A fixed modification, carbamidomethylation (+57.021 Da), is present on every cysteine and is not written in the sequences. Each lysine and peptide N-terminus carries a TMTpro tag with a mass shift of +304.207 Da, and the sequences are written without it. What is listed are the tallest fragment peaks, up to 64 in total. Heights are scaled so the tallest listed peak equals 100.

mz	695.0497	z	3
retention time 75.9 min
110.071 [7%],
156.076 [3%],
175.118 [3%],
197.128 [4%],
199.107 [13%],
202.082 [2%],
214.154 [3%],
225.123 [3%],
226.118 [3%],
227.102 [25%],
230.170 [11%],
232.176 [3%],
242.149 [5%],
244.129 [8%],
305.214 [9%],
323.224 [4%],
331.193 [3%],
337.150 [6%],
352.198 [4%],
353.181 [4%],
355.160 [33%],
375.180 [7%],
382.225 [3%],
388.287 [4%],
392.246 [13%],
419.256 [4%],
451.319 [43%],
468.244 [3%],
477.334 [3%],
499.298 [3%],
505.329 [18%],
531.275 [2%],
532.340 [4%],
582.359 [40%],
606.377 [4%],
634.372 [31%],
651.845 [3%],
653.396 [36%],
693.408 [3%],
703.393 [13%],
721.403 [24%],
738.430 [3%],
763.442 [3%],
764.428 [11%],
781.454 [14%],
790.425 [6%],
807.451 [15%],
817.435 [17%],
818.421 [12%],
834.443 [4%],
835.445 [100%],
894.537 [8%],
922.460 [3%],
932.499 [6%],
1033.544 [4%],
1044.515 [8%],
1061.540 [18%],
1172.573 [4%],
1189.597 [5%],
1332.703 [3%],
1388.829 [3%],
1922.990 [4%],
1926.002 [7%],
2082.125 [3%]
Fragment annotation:
y1+ 451.319
y2+ 582.359
y3+ 653.396
y4+ 781.454
y5+ 894.537
b1+ 392.246
b2+ 505.329
b3+ 634.372
b4+ 721.403
b5+ 835.445
b6+ 932.499
b7+ 1061.540
b8+ 1189.597
y4-H2O+ 763.442
y4-NH3+ 764.428
b4-H2O+ 703.393
b5-H2O+ 817.435
b5-NH3+ 818.421
b7-NH3+ 1044.515
b8-NH3+ 1172.573
a2+ 477.334
a3+ 606.377
a4+ 693.408
a5+ 807.451
a7+ 1033.544
internal PE-CO 199.107
internal SN 202.082
internal QL-CO 214.154
internal PE 227.102
internal QL 242.149
internal PEQ-H2O 337.150
internal PEQ 355.160
internal PEQL 468.244
intact tag 305.214
Hits: {"SLESNPEQLQAMK": "99%"}
Modified residues: only the fixed ones
Elemental formula: C77[13C]14H153N19[15N]4O29S
Theoretical neutral mass: 2082.1276 Da
Cleavages seen: 12 of 12
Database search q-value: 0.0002
Protein: Putative helicase MOV-10 (Mov10, P23249)
Taxon: Mus musculus
Neutral mass: 2082.127 Da

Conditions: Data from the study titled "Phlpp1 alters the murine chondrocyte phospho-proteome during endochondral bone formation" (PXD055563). The sample was prepared from Mus musculus. Sample conditions: material: chondrocytes; extract: total protein (unenriched); fraction: 01. Peptides were generated by digestion with trypsin. Recorded on Orbitrap Fusion Lumos.